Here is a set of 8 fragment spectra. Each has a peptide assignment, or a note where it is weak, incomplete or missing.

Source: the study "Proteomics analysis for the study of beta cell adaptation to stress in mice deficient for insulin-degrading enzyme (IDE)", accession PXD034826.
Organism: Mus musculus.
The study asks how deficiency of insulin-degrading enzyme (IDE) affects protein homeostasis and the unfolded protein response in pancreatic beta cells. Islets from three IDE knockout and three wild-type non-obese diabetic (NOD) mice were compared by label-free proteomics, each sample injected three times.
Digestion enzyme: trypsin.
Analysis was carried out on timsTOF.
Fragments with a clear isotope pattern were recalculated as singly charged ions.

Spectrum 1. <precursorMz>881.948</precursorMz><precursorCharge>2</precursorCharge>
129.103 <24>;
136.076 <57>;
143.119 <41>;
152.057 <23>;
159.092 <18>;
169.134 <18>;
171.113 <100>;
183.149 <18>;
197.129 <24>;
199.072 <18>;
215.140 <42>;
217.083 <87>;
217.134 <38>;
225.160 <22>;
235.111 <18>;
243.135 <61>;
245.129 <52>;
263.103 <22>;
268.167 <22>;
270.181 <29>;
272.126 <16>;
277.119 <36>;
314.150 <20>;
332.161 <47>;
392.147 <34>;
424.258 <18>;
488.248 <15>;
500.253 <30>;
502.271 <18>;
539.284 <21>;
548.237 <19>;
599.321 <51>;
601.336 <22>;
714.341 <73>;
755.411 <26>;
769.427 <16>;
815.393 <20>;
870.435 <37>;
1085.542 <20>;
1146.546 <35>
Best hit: VAVPFSPAVGVDFELES
Confidence: 0.70
Matched peaks:
129.103 <24> none;
136.076 <57> none;
143.119 <41> a(2);
152.057 <23> none;
159.092 <18> none;
169.134 <18> none;
171.113 <100> b(2);
183.149 <18> none;
197.129 <24> none;
199.072 <18> none;
215.140 <42> none;
217.083 <87> y(2)-H2O;
217.134 <38> none;
225.160 <22> none;
235.111 <18> none;
243.135 <61> none;
245.129 <52> none;
263.103 <22> none;
268.167 <22> internal-AVP;
270.181 <29> b(3);
272.126 <16> internal-GVD;
277.119 <36> none;
314.150 <20> internal-PFS-H2O;
332.161 <47> internal-PFS;
392.147 <34> internal-DFE;
424.258 <18> internal-PAVGV;
488.248 <15> none;
500.253 <30> internal-PFSPA;
502.271 <18> none;
539.284 <21> internal-PAVGVD;
548.237 <19> none;
599.321 <51> internal-PFSPAV;
601.336 <22> b(6);
714.341 <73> none;
755.411 <26> none;
769.427 <16> b(8);
815.393 <20> none;
870.435 <37> none;
1085.542 <20> none;
1146.546 <35> none

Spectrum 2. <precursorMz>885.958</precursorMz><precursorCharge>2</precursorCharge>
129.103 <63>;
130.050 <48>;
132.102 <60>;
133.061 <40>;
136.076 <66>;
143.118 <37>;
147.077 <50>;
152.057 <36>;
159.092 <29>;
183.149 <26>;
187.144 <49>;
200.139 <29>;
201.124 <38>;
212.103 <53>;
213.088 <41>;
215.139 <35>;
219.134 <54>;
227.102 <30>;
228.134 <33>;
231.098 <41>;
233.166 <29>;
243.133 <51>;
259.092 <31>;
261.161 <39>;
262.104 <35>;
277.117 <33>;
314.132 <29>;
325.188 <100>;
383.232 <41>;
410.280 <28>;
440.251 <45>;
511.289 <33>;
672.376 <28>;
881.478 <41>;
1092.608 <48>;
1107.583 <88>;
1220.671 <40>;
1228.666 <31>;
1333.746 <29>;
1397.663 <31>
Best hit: KLFIGGLSFETTEESL
Confidence: 0.60
Matched peaks:
129.103 <63> none;
130.050 <48> none;
132.102 <60> y(1);
133.061 <40> none;
136.076 <66> none;
143.118 <37> none;
147.077 <50> none;
152.057 <36> none;
159.092 <29> none;
183.149 <26> none;
187.144 <49> none;
200.139 <29> none;
201.124 <38> y(2)-H2O;
212.103 <53> none;
213.088 <41> none;
215.139 <35> none;
219.134 <54> y(2);
227.102 <30> none;
228.134 <33> none;
231.098 <41> none;
233.166 <29> none;
243.133 <51> none;
259.092 <31> none;
261.161 <39> none;
262.104 <35> none;
277.117 <33> none;
314.132 <29> none;
325.188 <100> none;
383.232 <41> none;
410.280 <28> none;
440.251 <45> none;
511.289 <33> none;
672.376 <28> none;
881.478 <41> none;
1092.608 <48> b(10);
1107.583 <88> none;
1220.671 <40> none;
1228.666 <31> none;
1333.746 <29> none;
1397.663 <31> none

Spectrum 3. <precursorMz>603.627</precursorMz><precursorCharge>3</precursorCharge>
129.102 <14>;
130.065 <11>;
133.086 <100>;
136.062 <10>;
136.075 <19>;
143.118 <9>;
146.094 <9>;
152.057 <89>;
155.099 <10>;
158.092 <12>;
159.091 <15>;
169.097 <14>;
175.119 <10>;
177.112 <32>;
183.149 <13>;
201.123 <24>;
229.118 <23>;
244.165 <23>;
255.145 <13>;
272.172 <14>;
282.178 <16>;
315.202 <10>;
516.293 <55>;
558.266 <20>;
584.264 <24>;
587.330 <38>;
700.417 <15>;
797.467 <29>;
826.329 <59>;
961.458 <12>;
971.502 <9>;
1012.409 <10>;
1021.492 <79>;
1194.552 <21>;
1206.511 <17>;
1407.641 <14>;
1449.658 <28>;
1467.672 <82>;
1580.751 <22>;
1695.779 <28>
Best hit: IDIPSFDWPIAPFPR and a calcium ion in place of two protons (+37.947 Da), position not fixed by the fragments
Confidence: 0.90
Protein's organism: Mus musculus
Matched peaks:
129.102 <14> none;
130.065 <11> none;
133.086 <100> none;
136.062 <10> none;
136.075 <19> none;
143.118 <9> none;
146.094 <9> none;
152.057 <89> none;
155.099 <10> none;
158.092 <12> y(1)-NH3;
159.091 <15> W immonium;
169.097 <14> internal-AP;
175.119 <10> y(1);
177.112 <32> none;
183.149 <13> none;
201.123 <24> a(2);
229.118 <23> b(2);
244.165 <23> none;
255.145 <13> y(2)-NH3;
272.172 <14> y(2);
282.178 <16> none;
315.202 <10> none;
516.293 <55> y(4);
558.266 <20> none;
584.264 <24> none;
587.330 <38> y(5);
700.417 <15> y(6);
797.467 <29> y(7);
826.329 <59> b(7);
961.458 <12> none;
971.502 <9> none;
1012.409 <10> b(8);
1021.492 <79> none;
1194.552 <21> none;
1206.511 <17> none;
1407.641 <14> none;
1449.658 <28> y(12)-H2O;
1467.672 <82> y(12);
1580.751 <22> y(13);
1695.779 <28> y(14)

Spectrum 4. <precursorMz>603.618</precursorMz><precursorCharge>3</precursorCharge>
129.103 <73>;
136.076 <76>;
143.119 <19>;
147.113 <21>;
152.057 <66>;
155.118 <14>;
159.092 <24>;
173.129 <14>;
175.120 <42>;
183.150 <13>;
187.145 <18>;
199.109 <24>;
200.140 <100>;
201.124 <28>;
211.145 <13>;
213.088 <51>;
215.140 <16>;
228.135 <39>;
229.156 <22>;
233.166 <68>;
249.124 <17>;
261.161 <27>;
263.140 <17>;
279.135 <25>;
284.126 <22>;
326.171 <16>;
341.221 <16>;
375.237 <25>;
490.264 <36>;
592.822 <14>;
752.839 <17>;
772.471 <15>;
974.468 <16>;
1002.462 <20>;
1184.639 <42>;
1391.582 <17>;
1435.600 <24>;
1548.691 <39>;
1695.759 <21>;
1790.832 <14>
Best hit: LFIGGLSFETTDDSLR + a calcium ion in place of two protons (+37.947 Da) (site open)
Confidence: 0.40
Matched peaks:
129.103 <73> none;
136.076 <76> none;
143.119 <19> none;
147.113 <21> none;
152.057 <66> none;
155.118 <14> none;
159.092 <24> none;
173.129 <14> none;
175.120 <42> y(1);
183.150 <13> none;
187.145 <18> none;
199.109 <24> none;
200.140 <100> none;
201.124 <28> none;
211.145 <13> none;
213.088 <51> none;
215.140 <16> none;
228.135 <39> internal-IGG;
229.156 <22> none;
233.166 <68> a(2);
249.124 <17> none;
261.161 <27> b(2);
263.140 <17> none;
279.135 <25> none;
284.126 <22> none;
326.171 <16> none;
341.221 <16> internal-IGGL;
375.237 <25> y(3);
490.264 <36> y(4);
592.822 <14> none;
752.839 <17> none;
772.471 <15> none;
974.468 <16> a(9);
1002.462 <20> b(9);
1184.639 <42> none;
1391.582 <17> none;
1435.600 <24> y(13);
1548.691 <39> y(14);
1695.759 <21> y(15);
1790.832 <14> none

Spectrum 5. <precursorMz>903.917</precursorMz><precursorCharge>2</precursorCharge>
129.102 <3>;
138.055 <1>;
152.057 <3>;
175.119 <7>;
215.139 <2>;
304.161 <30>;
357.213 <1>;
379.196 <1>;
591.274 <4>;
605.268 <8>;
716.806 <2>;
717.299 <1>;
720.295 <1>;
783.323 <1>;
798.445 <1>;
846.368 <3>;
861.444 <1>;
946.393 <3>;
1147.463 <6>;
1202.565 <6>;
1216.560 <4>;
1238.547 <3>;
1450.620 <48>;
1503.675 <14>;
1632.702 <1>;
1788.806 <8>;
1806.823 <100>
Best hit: IKDPDAAKPEDWDER plus a sodium ion in place of a proton (+21.982 Da), site not determined
Confidence: 0.90
Protein's organism: Mus musculus
Matched peaks:
129.102 <3> none;
138.055 <1> none;
152.057 <3> none;
175.119 <7> y(1);
215.139 <2> none;
304.161 <30> y(2);
357.213 <1> b(3);
379.196 <1> none;
591.274 <4> b(5);
605.268 <8> y(4);
716.806 <2> y(12)-H2O^2+;
717.299 <1> y(12)-NH3^2+;
720.295 <1> y(5);
783.323 <1> y(13)^2+;
798.445 <1> none;
846.368 <3> none;
861.444 <1> b(8);
946.393 <3> y(7);
1147.463 <6> none;
1202.565 <6> b(11);
1216.560 <4> y(10);
1238.547 <3> none;
1450.620 <48> y(12);
1503.675 <14> b(13);
1632.702 <1> b(14);
1788.806 <8> none;
1806.823 <100> precursor

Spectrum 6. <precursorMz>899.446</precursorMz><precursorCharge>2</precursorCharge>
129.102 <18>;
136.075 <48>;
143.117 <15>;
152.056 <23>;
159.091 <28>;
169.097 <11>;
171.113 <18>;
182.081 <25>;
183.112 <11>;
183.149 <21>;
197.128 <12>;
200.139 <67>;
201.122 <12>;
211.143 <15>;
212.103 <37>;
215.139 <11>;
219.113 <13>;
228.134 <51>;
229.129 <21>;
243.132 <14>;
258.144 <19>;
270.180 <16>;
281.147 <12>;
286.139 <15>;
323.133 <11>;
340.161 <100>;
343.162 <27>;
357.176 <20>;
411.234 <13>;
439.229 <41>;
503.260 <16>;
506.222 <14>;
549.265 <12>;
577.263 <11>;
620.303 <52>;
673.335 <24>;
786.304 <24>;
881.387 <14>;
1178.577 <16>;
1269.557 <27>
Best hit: NLEGYVGFANLPNQVY
Confidence: 0.85
Modifications: none | Formula: C83H120N20O25 | Protein's organism: Mus musculus | Cleavage: one end was not made by the enzyme
Matched peaks:
129.102 <18> none;
136.075 <48> Y immonium;
143.117 <15> none;
152.056 <23> none;
159.091 <28> none;
169.097 <11> none;
171.113 <18> none;
182.081 <25> y(1);
183.112 <11> none;
183.149 <21> none;
197.128 <12> none;
200.139 <67> a(2);
201.122 <12> none;
211.143 <15> none;
212.103 <37> none;
215.139 <11> none;
219.113 <13> none;
228.134 <51> b(2);
229.129 <21> none;
243.132 <14> none;
258.144 <19> none;
270.180 <16> none;
281.147 <12> y(2);
286.139 <15> none;
323.133 <11> none;
340.161 <100> internal-PNQ;
343.162 <27> none;
357.176 <20> b(3);
411.234 <13> none;
439.229 <41> internal-NLPN;
503.260 <16> none;
506.222 <14> y(4)-NH3;
549.265 <12> a(5);
577.263 <11> b(5);
620.303 <52> y(5);
673.335 <24> none;
786.304 <24> none;
881.387 <14> none;
1178.577 <16> b(11);
1269.557 <27> none

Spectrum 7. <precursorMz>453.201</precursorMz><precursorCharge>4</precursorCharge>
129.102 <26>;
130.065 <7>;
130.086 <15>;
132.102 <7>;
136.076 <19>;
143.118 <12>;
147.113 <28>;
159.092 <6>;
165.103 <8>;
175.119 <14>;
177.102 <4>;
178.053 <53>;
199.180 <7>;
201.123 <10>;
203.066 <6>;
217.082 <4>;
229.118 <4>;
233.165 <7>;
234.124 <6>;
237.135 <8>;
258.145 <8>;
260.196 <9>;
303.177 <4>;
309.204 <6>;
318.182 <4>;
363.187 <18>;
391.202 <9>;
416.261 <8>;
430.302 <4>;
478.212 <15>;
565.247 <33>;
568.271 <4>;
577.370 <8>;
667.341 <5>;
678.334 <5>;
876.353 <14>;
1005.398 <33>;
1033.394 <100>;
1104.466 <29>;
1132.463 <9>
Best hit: FQDLGAAYEVLSDSEK and a calcium ion in place of two protons (+37.947 Da), position not fixed by the fragments
Confidence: 0.40
Matched peaks:
129.102 <26> y(1)-H2O;
130.065 <7> none;
130.086 <15> y(1)-NH3;
132.102 <7> none;
136.076 <19> Y immonium;
143.118 <12> none;
147.113 <28> y(1);
159.092 <6> none;
165.103 <8> none;
175.119 <14> none;
177.102 <4> none;
178.053 <53> none;
199.180 <7> none;
201.123 <10> internal-LS;
203.066 <6> internal-SD;
217.082 <4> internal-SE;
229.118 <4> internal-DL;
233.165 <7> none;
234.124 <6> none;
237.135 <8> none;
258.145 <8> y(2)-H2O;
260.196 <9> none;
303.177 <4> none;
309.204 <6> none;
318.182 <4> none;
363.187 <18> y(3);
391.202 <9> none;
416.261 <8> none;
430.302 <4> none;
478.212 <15> y(4);
565.247 <33> y(5);
568.271 <4> none;
577.370 <8> none;
667.341 <5> none;
678.334 <5> y(6);
876.353 <14> none;
1005.398 <33> a(9);
1033.394 <100> b(9);
1104.466 <29> a(10);
1132.463 <9> b(10)

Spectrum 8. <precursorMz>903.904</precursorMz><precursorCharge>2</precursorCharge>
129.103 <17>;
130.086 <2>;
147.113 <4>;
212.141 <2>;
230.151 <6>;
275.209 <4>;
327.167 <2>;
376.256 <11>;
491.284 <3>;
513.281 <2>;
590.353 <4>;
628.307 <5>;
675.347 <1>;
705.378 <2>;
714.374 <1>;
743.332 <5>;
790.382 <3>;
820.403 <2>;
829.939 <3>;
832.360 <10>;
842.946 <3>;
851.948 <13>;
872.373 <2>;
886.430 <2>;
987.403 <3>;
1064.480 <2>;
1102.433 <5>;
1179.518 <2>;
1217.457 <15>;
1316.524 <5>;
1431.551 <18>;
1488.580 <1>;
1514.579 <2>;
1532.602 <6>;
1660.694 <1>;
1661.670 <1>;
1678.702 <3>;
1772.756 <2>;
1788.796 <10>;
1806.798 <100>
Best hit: (cam)-RVAEDDEDDDVDTKK
Confidence: 0.45
Alternatives: RVAE(cam)DDEDDDVDTKK (prob. 0.15)
Matched peaks (top candidate):
129.103 <17> y(1)-H2O;
130.086 <2> y(1)-NH3;
147.113 <4> y(1);
212.141 <2> none;
230.151 <6> none;
275.209 <4> y(2);
327.167 <2> none;
376.256 <11> y(3);
491.284 <3> y(4);
513.281 <2> b(4);
590.353 <4> y(5);
628.307 <5> b(5);
675.347 <1> none;
705.378 <2> y(6);
714.374 <1> none;
743.332 <5> b(6);
790.382 <3> none;
820.403 <2> y(7);
829.939 <3> none;
832.360 <10> none;
842.946 <3> none;
851.948 <13> none;
872.373 <2> b(7);
886.430 <2> none;
987.403 <3> b(8);
1064.480 <2> y(9);
1102.433 <5> b(9);
1179.518 <2> y(10);
1217.457 <15> b(10);
1316.524 <5> b(11);
1431.551 <18> b(12);
1488.580 <1> none;
1514.579 <2> b(13)-H2O;
1532.602 <6> b(13);
1660.694 <1> b(14);
1661.670 <1> none;
1678.702 <3> none;
1772.756 <2> none;
1788.796 <10> none;
1806.798 <100> precursor